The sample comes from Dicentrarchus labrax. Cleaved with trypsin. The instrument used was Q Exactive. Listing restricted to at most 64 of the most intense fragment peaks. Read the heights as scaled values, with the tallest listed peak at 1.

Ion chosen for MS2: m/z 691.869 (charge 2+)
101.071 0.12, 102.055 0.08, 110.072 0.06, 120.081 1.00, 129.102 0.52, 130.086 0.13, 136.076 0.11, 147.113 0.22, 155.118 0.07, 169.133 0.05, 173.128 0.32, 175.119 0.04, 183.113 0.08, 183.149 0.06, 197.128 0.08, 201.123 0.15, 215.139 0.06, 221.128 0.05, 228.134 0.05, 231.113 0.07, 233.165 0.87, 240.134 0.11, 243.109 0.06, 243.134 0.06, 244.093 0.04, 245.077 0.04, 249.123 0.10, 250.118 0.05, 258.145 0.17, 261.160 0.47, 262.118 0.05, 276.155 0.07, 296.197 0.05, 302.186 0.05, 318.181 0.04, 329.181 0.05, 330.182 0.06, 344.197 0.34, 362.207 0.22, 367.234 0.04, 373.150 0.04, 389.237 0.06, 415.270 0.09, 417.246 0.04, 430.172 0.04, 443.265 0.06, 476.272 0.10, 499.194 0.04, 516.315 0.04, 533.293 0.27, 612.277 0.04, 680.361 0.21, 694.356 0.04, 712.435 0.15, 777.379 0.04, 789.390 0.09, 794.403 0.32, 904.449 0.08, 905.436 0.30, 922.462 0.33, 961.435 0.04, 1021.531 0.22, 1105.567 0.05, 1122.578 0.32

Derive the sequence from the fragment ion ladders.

The precursor m/z of 691.869 at charge 2+ translates to a neutral mass of 1381.723 Da.

Take water plus a proton (19.018) as the start and read the y series from the C-terminus:
y1 147.113: +128.095 = K
y2 276.155: +129.042 = E
y3 389.237: +113.082 = L/I
y4 476.272: +87.035 = S
y5 533.293: +57.021 = G
y6 680.361: +147.068 = F
y7 794.403: +114.042 = N
y8 922.462: +128.059 = Q
y9 1021.531: +99.069 = V
y10 1122.578: +101.047 = T
Intact peptide (MH+) less the final y ion: 260.15 = a mass that would fit F + L/I

b ladder, read from the N-terminal end, beginning with a proton (1.007):
b2 261.160: +260.153 = a mass that would fit F + L/I
b3 362.207: +101.047 = T

Reading, N- to C-terminus: [260.153]TVQNFGSLEK (unresolved stretches are given as masses). Read L as L or I.

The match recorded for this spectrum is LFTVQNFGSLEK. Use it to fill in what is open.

LF weighs 260.152, for the gap of 260.153.
Its calculated mass is 1381.724 Da, and the precursor gives 1381.723.

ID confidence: firm, 99%
Peak labels:
imm(Q) 101.07
imm(E) 102.06
imm(F) 120.08
y1-H2O 129.10
y1-NH3 130.09
y1 147.11
int. TV-CO 173.13
int. TV-H2O 183.11
int. TV 201.12
int. LE-CO 215.14
int. FT-CO 221.13
int. VQ 228.13
int. FT-H2O 231.11
a2 233.17
int. QN 243.11
int. LE 243.13
int. FT 249.12
y2-H2O 258.15
b2 261.16
int. NF 262.12
y2 276.16
int. TVQ 329.18
b3-H2O 344.20
b3 362.21
y3 389.24
b4-H2O 443.27
y4 476.27
y5 533.29
y6 680.36
y7-NH3 777.38
y7 794.40
y8-H2O 904.45
y8-NH3 905.44
y8 922.46
y9 1021.53
y10 1122.58